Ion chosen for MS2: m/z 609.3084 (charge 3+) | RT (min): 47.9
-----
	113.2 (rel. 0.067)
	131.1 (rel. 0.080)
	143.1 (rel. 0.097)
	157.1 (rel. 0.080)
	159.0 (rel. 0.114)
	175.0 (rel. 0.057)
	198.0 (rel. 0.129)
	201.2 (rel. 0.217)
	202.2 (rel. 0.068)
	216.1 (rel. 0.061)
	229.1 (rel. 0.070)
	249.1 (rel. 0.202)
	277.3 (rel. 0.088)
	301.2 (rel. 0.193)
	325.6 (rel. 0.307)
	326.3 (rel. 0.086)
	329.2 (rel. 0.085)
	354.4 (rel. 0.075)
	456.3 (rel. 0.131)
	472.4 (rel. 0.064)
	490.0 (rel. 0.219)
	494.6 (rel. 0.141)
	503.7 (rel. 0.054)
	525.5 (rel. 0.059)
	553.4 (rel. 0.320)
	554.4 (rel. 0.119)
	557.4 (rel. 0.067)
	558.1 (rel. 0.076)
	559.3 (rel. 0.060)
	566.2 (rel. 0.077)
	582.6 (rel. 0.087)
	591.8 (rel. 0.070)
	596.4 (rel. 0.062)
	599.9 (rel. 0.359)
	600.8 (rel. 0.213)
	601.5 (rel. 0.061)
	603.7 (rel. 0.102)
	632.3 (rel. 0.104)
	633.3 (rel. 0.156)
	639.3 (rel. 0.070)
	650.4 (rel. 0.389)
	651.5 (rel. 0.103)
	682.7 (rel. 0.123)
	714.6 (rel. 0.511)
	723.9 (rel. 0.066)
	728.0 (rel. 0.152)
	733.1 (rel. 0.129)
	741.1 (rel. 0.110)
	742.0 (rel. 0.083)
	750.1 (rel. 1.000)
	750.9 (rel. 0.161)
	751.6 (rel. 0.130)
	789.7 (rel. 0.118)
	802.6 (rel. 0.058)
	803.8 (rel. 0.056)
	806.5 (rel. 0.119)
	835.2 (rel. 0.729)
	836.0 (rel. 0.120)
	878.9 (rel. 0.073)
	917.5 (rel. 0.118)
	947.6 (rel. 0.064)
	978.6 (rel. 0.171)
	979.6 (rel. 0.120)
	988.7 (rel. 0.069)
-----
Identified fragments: 175.0 is y1, 639.3 is y5, 978.6 is y8, 490.0 is y8++, 525.5 is y9++, 582.6 is y10++, 682.7 is y12++, 733.1 is y13++, 789.7 is y14++, 249.1 is b2, 157.1 is y1-H2O, 723.9 is y13-H2O++, 603.7 is p-H2O+++, 979.6 is y8 isotope
ID: M[+15.9949]TLTAENAPLEHVVER
Confidence in the match: good
Mods: oxidation on M1 | Calculated mass: 1824.9040 Da | Precursor error: -0.3 ppm | Share of listed intensity explained: 17% | Backbone bonds with an ion: 8 of 15 | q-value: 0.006 | Organism: Methylorubrum extorquens | Neutral mass: 1824.903 Da

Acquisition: The sample was obtained from Methylorubrum extorquens PA1. The sample: strain: PA1; material: bacterial cells; setting: in planta (Arabidopsis thaliana phyllosphere). Cleavage enzyme: trypsin. Instrument used: Orbitrap Fusion. Fragmentation used: HCD. Expect fragment mass errors of up to 0.5 m/z.